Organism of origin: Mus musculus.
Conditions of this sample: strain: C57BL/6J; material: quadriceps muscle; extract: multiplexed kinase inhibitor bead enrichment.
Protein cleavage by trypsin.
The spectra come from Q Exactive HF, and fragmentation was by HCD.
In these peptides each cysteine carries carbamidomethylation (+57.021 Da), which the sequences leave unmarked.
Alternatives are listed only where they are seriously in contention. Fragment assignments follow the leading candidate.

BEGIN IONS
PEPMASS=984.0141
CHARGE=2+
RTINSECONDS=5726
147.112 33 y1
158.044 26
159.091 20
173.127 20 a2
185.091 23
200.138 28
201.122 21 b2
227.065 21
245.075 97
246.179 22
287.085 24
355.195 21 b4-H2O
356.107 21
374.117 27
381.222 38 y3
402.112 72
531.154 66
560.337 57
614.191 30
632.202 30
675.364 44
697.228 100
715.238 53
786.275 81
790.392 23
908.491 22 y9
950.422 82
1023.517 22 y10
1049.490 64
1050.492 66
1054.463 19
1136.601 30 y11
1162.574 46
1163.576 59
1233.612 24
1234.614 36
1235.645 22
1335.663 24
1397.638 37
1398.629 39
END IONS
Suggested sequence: SIATVEMVIDGATGQLPHK (90%)
Modified residues: none
Formula: C85H143N23O28S
Calculated monoisotopic mass: 1966.0194 Da
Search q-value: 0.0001
Source protein: Titin (Ttn, A2ASS6)
Species: Mus musculus